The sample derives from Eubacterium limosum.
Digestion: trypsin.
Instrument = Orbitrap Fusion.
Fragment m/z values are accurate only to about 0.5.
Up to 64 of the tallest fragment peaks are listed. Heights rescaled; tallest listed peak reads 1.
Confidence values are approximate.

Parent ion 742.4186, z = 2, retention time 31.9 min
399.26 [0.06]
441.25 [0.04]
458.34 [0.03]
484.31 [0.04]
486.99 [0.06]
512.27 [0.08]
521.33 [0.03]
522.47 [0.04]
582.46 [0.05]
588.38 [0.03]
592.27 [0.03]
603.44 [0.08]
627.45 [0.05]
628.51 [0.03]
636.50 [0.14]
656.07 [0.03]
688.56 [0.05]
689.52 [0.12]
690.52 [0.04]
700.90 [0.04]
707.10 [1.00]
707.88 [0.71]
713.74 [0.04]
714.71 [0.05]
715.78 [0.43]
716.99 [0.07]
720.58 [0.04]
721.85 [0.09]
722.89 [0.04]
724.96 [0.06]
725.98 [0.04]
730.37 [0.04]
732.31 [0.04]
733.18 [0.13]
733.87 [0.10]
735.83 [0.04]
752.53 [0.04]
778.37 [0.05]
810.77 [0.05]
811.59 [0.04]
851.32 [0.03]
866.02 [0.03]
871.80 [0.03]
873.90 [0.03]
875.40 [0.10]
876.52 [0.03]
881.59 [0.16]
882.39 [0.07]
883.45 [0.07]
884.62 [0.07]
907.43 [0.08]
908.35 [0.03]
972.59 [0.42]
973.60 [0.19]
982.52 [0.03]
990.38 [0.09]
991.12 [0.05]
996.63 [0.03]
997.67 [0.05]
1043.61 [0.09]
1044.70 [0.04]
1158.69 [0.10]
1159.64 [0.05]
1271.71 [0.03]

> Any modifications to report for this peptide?
Yes. Present: carbamidomethylation on C7.

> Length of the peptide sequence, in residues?
The peptide has 14 residues.

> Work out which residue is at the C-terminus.
R, that is, arginine.

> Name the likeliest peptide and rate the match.
1. VLLDAPC[+57.0215]SGLGIIR [99%]

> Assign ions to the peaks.
y4: 458.34
a5: 484.31
b5: 512.27
y12++: 636.50
y7: 715.78
prec-H2O++: 733.18
y8: 875.40
y8 13C: 876.52
y9: 972.59
y9 13C: 973.60
y10: 1043.61
y10 13C: 1044.70
y11: 1158.69
y11 13C: 1159.64
y12: 1271.71